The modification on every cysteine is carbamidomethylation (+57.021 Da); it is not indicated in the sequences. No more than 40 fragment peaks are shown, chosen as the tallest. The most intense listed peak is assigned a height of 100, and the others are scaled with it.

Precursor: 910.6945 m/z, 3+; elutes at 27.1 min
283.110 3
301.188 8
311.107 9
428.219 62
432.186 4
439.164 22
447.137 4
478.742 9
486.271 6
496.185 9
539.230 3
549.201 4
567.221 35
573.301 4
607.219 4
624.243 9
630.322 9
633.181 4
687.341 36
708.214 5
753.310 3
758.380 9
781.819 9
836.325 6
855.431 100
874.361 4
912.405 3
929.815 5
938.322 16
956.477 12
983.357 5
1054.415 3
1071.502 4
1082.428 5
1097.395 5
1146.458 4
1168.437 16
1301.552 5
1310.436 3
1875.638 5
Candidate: M[Dioxidation]YQGAGPDMGGAGGM[Oxidation]DDDTPAGGSGGAGPK
Chance of being right: 0.20
Next best: MYQGAGPDM[Dioxidation]GGAGGM[Oxidation]DDDTPAGGSGGAGPK 0.20
The site of the modification is ambiguous.
Fragment matches under the best match:
301.188 → y3
428.219 → y11++
447.137 → internal DDDT
478.742 → y12++
486.271 → y6
573.301 → y7
630.322 → y8
687.341 → y9
753.310 → y17++
758.380 → y10
781.819 → y18++
855.431 → y11
874.361 → y21++
956.477 → y12
983.357 → b9
1071.502 → y13
1097.395 → b11
1168.437 → b12
1301.552 → y15
1875.638 → b19

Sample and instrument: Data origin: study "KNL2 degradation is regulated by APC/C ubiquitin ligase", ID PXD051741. The sample was taken from Arabidopsis thaliana. The sample: extract: IgG bead affinity purification, in-gel tryptic digest. Digested with trypsin. Spectra were acquired on maXis.